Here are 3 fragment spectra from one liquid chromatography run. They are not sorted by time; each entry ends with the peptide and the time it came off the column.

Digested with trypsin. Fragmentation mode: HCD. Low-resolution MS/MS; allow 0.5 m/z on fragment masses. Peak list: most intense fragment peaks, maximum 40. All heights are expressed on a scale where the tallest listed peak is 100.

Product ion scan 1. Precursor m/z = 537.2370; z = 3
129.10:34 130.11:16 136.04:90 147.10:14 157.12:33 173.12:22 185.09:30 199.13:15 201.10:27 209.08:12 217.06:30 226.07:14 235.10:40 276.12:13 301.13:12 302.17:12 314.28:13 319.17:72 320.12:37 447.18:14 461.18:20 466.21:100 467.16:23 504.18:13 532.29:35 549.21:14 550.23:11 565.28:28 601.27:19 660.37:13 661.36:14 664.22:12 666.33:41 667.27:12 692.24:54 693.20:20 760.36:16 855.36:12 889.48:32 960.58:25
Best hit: EDPHAC[Carbamidomethyl]YATVFD[Carbamidomethyl]K, probability 90%
Interpreted peaks: 147.10 y1; 319.17 y2; 466.21 y3; 565.28 y4; 666.33 y5; 129.10 y1-H2O; 301.13 y2-H2O; 302.17 y2-NH3; 461.18 b4-H2O; 532.29 b5-H2O; 855.36 b7-H2O; 217.06 a2; 136.04 immonium Y; 467.16 y3 M+1; 667.27 y5 M+1
Elution time: 42.5 minutes

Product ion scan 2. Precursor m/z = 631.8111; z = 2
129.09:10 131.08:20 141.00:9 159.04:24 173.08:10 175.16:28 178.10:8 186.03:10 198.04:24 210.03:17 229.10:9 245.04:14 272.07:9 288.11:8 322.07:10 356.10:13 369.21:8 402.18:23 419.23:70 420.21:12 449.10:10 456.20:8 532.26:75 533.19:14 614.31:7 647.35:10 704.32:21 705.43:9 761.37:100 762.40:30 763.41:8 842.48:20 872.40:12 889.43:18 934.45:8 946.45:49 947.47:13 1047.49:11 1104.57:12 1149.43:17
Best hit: GTGTGQGGDIPFR, probability 99%
Interpreted peaks: 175.16 y1; 322.07 y2; 419.23 y3; 532.26 y4; 647.35 y5; 704.32 y6; 761.37 y7; 889.43 y8; 946.45 y9; 1047.49 y10; 1104.57 y11; 159.04 b2; 402.18 y3-NH3; 872.40 y8-NH3; 141.00 b2-H2O; 198.04 b3-H2O; 356.10 b5-H2O; 131.08 a2; 420.21 y3 M+1; 533.19 y4 M+1; 705.43 y6 M+1; 762.40 y7 M+1; 947.47 y9 M+1
Elution time: 38.7 minutes

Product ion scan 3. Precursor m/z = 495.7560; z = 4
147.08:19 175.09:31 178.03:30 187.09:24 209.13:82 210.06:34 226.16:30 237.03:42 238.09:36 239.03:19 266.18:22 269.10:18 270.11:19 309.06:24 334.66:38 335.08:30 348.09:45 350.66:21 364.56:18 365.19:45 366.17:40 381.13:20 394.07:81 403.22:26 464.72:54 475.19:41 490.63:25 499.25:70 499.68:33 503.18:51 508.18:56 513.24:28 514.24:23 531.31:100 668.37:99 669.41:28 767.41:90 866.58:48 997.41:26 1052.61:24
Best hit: HVEHPQEASVVVHQVER, probability 99%
Interpreted peaks: 175.09 y1; 403.22 y3; 531.31 y4; 266.18 y4²⁺; 668.37 y5; 334.66 y5²⁺; 767.41 y6; 866.58 y7; 1052.61 y9; 237.03 b2; 503.18 b4; 364.56 b6²⁺; 464.72 b8²⁺; 508.18 b9²⁺; 513.24 y4-H2O; 997.41 b9-H2O; 499.25 b9-H2O²⁺; 209.13 a2; 669.41 y5 M+1
Elution time: 32.5 minutes